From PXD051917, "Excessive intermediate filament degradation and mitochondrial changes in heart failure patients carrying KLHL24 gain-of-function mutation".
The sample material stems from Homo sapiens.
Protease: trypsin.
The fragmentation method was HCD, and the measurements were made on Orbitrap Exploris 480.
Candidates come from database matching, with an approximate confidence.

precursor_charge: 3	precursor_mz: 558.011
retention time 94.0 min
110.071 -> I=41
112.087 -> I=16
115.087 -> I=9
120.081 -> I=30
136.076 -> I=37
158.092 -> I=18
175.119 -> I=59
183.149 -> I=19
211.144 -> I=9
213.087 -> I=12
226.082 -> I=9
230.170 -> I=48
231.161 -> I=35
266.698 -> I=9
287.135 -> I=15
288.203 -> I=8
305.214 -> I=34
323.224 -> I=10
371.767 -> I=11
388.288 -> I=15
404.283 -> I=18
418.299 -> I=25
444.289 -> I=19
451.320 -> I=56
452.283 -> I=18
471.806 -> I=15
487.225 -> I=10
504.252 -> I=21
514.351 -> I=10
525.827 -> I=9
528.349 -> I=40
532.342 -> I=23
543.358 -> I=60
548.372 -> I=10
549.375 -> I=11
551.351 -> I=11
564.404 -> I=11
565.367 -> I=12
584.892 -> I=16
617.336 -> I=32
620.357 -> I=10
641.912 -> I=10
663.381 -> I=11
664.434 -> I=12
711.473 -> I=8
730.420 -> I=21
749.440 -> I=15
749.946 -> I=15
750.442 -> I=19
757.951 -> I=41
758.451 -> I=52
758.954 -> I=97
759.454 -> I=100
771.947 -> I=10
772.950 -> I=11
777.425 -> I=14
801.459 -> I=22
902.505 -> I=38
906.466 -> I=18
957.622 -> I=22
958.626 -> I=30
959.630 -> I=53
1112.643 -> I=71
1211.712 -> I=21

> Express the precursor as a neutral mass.
The m/z less the proton mass (1.00728), all multiplied by 3, is 1671.011 Da.

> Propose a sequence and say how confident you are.
[TMTpro]-RVPLTALLNQSR (confident, 99%)

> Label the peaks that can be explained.
112.09  imm. R-NH3
158.09  y1-NH3
175.12  y1
231.16  b1++
305.21  cleaved tag
471.81  b6++
487.23  y4-NH3
504.25  y4
528.35  b7++
543.36  b2-NH3
584.89  b8++
617.34  y5
641.91  b9++
730.42  y6
801.46  y7
902.51  y8
1112.64  y10
1211.71  y11

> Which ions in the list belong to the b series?
b1, b6, b7, b8 and b9.

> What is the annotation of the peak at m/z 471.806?
m/z 471.806 is identified as b6++, representing the first 6 residues (RVPLTA), charge 2+.

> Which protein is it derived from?
TRIO and F-actin-binding protein (TRIOBP, Q9H2D6), residues 2043 to 2054.

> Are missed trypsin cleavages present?
Cleavage was missed after R1, for a total of 1.